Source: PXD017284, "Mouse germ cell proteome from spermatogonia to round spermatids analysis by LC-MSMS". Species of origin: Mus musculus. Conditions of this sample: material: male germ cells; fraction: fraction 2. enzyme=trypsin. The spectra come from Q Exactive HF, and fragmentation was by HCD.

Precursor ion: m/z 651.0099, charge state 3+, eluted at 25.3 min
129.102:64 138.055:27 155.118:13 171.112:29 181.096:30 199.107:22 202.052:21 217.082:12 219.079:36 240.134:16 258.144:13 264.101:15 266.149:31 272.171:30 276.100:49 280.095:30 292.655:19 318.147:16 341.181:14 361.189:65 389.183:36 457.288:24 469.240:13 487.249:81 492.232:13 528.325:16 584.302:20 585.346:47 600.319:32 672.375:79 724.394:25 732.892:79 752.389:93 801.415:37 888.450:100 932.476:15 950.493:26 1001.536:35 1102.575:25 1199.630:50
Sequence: KESAAPPAPTLSESGAGKPR
Match probability: 0.99
Molecular formula: C83H139N25O29
Calculated mass: 1950.0171 Da
Precursor error: -4.7 ppm
Explained intensity: 72%
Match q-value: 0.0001
Measured neutral mass: 1950.008 Da
Residues the ladder does not order: K1-E2, S3-A5, G17-K18, P19-R20
Peak labels: 272.171 = y2, 457.288 = y4, 528.325 = y5, 585.346 = y6, 672.375 = y7, 801.415 = y8, 888.450 = y9, 1001.536 = y10, 1102.575 = y11, 1199.630 = y12, 600.319 = y12++, 732.892 = y15++, 258.144 = b2, 487.249 = b5, 584.302 = b6, 292.655 = b6++, 341.181 = b7++, 752.389 = b8, 950.493 = b10, 240.134 = b2-H2O, 469.240 = b5-H2O, 932.476 = b10-H2O, 724.394 = a8, 171.112 = PT-CO internal, 181.096 = PT-H2O internal, 199.107 = PT internal, 217.082 = ES internal, 266.149 = APP internal